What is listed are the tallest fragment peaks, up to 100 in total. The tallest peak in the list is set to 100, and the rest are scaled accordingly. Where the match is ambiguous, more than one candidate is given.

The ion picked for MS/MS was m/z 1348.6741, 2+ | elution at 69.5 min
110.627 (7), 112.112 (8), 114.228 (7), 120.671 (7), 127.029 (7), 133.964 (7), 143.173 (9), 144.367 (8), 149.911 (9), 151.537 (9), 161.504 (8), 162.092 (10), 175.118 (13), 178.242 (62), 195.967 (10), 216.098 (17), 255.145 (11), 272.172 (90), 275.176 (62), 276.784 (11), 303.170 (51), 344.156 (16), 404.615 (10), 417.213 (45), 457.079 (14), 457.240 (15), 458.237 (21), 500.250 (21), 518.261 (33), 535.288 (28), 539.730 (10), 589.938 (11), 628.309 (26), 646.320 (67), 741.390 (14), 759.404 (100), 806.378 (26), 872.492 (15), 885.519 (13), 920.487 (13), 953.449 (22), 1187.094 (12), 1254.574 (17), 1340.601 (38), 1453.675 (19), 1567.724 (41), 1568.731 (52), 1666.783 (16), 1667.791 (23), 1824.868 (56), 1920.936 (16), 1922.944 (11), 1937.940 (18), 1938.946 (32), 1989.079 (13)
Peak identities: {"a1": 162.092, "y1": 175.118, "internal NT": 216.098, "y2-NH3": 255.145, "y2": 272.172, "a2": 275.176, "b2": 303.170, "internal NTQ": 344.156, "b3": 417.213, "internal INTQ": 457.240, "y4": 458.237, "b4-H2O": 500.250, "b4": 518.261, "b5-H2O": 628.309, "b5": 646.320, "b6-H2O": 741.390, "b6": 759.404, "y8": 806.378, "b7": 872.492, "y9": 953.449, "y12": 1340.601, "y13": 1453.675, "y14": 1567.724, "y14 13C": 1568.731, "y15": 1666.783, "y15 13C": 1667.791, "y17": 1824.868, "y18-NH3": 1920.936, "y18": 1937.940, "y18 13C": 1938.946}
Candidate: [Delta:H(2)C(2)]-YINTQLLGTVNLSNWFGGYAGEPR (confidence 90%)
Modified residues: an acetaldehyde adduct on the N-terminus
Calculated monoisotopic mass: 2695.3395 Da
Precursor error: -2.2 ppm
Explained intensity: 75%
Cleavages seen: 15 of 23
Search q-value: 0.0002
Neutral mass: 2695.334 Da
Residues the ladder does not order: Y1-I2, G8-T9, S13-W15, G17-A20, G21-E22

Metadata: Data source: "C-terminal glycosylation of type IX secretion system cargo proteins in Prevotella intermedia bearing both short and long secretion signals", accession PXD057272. This sample is of Prevotella intermedia ATCC 25611 = DSM 20706 origin. Digestion: trypsin. Spectrometer: Orbitrap Fusion Lumos.